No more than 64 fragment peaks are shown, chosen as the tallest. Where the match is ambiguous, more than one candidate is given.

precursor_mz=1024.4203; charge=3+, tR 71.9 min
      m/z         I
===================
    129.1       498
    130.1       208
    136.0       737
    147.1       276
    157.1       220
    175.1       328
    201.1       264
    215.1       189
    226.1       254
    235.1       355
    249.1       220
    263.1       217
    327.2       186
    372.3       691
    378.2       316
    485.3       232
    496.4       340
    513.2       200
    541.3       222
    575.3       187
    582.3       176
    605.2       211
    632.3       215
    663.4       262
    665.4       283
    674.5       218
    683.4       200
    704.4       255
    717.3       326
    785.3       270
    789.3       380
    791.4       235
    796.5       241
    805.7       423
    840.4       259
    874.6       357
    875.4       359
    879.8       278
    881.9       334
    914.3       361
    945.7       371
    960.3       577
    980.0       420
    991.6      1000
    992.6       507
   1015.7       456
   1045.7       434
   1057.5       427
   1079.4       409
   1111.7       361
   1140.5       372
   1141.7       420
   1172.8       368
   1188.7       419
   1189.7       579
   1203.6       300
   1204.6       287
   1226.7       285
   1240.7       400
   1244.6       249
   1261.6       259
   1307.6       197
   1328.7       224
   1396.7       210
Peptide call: VYDYYETDEM(ox)AFAEYSSPCSTDKQNV, highly likely, 90%
Modified residues: oxidation on M10; Formula: C133H187N29O51S2; Theoretical neutral mass: 3070.2372 Da; Precursor error: +0.6 ppm; Intensity explained: 24%; Backbone bonds with an ion: 7 of 25; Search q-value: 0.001; Neutral mass: 3070.239 Da
Assigned peaks: 991.6 [y9], 136.0 [immonium Y], 992.6 [y9 isotope], 235.1 [a2], 496.4 [y9 2+], 378.2 [b3], 663.4 [b10 2+], 704.4 [y6 or b5], 791.4 [y7], 1328.7 [y12], 541.3 [b4], 263.1 [b2], 513.2 [a4], 215.1 [y2-NH3]

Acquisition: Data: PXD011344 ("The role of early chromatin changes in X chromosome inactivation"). Derived from Mus musculus. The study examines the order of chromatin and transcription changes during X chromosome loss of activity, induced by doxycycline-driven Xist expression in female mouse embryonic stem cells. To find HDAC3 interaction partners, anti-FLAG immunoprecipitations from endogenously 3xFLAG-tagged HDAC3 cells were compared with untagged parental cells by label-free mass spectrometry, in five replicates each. The sample: strain: TX1072 female embryonic stem cell line or derived clone; material: embryonic stem cell nuclear extract; extract: anti-FLAG immunoprecipitation, on-bead digest. Digestion protease: trypsin. Instrument: Orbitrap Fusion, HCD. Fragment m/z values are accurate only to about 0.5.